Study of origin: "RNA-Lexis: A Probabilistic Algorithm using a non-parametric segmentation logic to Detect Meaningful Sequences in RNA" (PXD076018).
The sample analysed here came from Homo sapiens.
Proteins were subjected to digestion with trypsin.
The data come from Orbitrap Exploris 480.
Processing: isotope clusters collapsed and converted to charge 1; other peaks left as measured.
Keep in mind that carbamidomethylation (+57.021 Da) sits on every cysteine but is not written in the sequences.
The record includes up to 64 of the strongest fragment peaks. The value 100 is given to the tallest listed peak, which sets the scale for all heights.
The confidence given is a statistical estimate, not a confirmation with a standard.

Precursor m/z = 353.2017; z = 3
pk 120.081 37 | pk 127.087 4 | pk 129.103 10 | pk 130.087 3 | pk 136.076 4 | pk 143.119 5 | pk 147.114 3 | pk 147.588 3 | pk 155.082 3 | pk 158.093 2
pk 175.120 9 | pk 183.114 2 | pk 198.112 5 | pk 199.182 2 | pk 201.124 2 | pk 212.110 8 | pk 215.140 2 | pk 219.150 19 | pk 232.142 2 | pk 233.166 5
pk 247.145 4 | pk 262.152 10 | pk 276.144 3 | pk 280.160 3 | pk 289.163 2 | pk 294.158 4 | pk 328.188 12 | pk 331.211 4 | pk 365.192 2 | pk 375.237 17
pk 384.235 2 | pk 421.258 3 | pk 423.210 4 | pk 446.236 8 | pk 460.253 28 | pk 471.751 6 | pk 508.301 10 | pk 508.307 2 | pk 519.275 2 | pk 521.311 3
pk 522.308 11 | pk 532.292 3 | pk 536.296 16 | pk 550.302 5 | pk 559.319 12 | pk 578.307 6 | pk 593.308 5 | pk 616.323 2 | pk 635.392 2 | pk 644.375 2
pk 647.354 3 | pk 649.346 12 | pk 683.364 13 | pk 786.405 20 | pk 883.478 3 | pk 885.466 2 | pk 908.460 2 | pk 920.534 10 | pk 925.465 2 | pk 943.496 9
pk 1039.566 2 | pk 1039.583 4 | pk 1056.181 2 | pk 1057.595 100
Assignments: y1 (175.120), y2 (262.152), y3 (375.237), y4 (522.308), y5 (635.392), y7 (920.534), b2++ (147.588), b3 (423.210), b3++ (212.110), b4 (536.296), b5 (683.364), b7 (883.478), y1-NH3 (158.093), b4-NH3 (519.275), a4 (508.301), prec (1057.595), F immonium (120.081)
First choice: HRELFLSR (near certain)
Calculated mass: 1056.5829 Da
Share of listed intensity explained: 51%
Bonds covered: 7 of 7
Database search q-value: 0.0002
Observed mass: 1056.583 Da
Residues whose order the peaks leave open: none